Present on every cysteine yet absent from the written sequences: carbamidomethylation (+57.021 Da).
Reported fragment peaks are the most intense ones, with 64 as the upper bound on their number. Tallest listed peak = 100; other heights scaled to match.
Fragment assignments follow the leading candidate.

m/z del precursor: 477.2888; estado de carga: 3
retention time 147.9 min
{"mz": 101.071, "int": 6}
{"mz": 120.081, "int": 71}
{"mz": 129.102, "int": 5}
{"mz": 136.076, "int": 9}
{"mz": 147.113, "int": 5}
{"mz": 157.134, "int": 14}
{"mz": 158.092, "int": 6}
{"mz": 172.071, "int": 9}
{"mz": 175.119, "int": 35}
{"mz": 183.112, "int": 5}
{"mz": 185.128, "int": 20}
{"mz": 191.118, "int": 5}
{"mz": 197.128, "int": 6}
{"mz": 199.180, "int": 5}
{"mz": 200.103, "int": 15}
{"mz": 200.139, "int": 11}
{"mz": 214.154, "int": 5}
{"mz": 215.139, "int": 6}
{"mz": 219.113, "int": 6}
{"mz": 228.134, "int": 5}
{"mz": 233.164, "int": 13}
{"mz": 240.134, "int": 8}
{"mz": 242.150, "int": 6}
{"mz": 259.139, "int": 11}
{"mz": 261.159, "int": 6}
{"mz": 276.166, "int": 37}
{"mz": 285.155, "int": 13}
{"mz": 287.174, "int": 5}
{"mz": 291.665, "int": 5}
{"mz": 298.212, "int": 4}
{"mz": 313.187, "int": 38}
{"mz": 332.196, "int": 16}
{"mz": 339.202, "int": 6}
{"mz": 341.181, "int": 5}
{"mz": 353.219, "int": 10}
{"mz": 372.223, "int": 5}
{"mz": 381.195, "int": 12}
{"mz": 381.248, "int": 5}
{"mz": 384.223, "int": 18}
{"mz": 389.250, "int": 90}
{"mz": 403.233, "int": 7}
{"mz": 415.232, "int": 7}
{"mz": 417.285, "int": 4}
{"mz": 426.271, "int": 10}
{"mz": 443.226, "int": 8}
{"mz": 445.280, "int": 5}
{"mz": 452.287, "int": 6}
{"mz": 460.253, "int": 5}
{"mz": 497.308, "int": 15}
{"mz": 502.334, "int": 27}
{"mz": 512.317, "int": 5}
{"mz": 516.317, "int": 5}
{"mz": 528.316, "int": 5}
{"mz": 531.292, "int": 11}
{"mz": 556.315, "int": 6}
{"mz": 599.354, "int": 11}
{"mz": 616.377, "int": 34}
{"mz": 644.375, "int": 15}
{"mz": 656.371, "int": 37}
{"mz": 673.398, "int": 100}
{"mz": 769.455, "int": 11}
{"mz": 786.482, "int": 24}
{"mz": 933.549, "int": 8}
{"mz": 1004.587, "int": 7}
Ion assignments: [(175.119, "y(1)"), (276.166, "y(2)"), (616.377, "y(5)"), (673.398, "y(6)"), (786.482, "y(7)"), (933.549, "y(8)"), (1004.587, "y(9)"), (185.128, "b(2)"), (313.187, "b(3)"), (426.271, "b(4)"), (497.308, "b(5)"), (644.375, "b(6)"), (158.092, "y(1)-NH3"), (259.139, "y(2)-NH3"), (599.354, "y(5)-NH3"), (656.371, "y(6)-NH3"), (769.455, "y(7)-NH3"), (157.134, "a(2)"), (191.118, "int(AF-CO)"), (200.103, "int(AQ)"), (214.154, "int(QL-CO)"), (219.113, "int(AF)"), (233.164, "int(FL-CO)"), (242.150, "int(QL)"), (261.159, "int(FL)"), (332.196, "int(LAF)"), (384.223, "int(AQLA)"), (445.280, "int(LAFL)"), (460.253, "int(QLAF)"), (101.071, "immonium Q"), (120.081, "immonium F")]
Peptide call: IAQLAFLGQIVTR
ID confidence: 95%
Alternatives: none found
PTMs: none
Chemical formula: C66H112N18O17
Error: -0.5 ppm
Bond coverage: 9 of 12

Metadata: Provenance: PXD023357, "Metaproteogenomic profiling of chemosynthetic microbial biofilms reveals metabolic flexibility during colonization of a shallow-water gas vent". The protein sample was treated with trypsin for digestion.